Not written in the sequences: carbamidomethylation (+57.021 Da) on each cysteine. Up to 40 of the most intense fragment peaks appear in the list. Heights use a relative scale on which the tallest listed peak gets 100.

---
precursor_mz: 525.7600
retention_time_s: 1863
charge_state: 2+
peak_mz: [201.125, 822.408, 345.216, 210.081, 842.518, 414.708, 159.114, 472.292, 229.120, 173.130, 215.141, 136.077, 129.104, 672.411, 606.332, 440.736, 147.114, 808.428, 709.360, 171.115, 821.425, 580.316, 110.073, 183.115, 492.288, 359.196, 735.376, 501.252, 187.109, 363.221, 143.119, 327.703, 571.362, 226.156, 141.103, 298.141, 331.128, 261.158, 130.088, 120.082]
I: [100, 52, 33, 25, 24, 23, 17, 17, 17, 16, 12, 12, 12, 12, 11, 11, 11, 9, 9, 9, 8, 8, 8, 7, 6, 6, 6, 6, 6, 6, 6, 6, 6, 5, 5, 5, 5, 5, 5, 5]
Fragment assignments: 147.114 [y(1) +K] | 345.216 [y(3) +PT] | 492.288 [y(4) +F] | 606.332 [y(5) +N] | 735.376 [y(6) +Q[Deamidated]] | 822.408 [y(7) +S] | 229.120 [b(2) +DL] | 129.104 [y(1)-H2O] | 130.088 [y(1)-NH3] | 298.141 [b(3)-H2O] | 201.125 [a(2)] | 331.128 [SQ[Deamidated]N internal] | 120.082 [immonium F]
Candidate sequences: {"DLSQ[Deamidated]NFPTK": 0.90, "DLSQN[Deamidated]FPTK": 0.05}
Mods: deamidation on Q4
Elemental formula: C46H71N11O17
Monoisotopic mass: 1049.5029 Da
Mass error: +2.4 ppm
Protein's organism: Homo sapiens
Measured neutral mass: 1049.505 Da

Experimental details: The sample was obtained from Homo sapiens. Enzyme used for proteolysis: trypsin. These are HCD spectra.